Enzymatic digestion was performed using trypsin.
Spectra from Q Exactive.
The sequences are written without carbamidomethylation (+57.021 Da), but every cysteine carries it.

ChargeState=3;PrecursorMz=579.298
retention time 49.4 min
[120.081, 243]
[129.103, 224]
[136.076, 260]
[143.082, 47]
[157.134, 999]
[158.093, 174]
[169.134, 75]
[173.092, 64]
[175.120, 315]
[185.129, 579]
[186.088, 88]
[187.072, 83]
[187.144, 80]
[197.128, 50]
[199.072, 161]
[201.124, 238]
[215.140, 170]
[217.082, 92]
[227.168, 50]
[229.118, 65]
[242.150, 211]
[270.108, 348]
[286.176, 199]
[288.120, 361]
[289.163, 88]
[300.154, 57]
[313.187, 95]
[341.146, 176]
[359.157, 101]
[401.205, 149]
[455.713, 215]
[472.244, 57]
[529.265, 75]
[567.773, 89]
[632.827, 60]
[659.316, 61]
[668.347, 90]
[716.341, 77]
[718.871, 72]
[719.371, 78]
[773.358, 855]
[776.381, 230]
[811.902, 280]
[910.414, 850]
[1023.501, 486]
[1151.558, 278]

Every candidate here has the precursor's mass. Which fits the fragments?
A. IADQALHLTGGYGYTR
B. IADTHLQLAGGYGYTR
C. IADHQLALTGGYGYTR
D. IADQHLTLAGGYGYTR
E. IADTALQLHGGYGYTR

Best fit: E

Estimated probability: 0.99
Fragment annotation:
175.120,y1
659.316,y5
716.341,y6
773.358,y7
910.414,y8
455.713,y8++
1023.501,y9
1151.558,y10
632.827,y11++
668.347,y12++
718.871,y13++
776.381,y14++
811.902,y15++
185.129,b2
300.154,b3
401.205,b4
472.244,b5
158.093,y1-NH3
567.773,y10-NH3++
157.134,a2
173.092,internal TA
187.072,internal AD
199.072,internal DT-H2O
217.082,internal DT
242.150,internal LQ
270.108,internal ADT-H2O
286.176,internal TAL
288.120,internal ADT
313.187,internal ALQ
359.157,internal ADTA
136.076,Imm-Y
719.371,y13++ isotope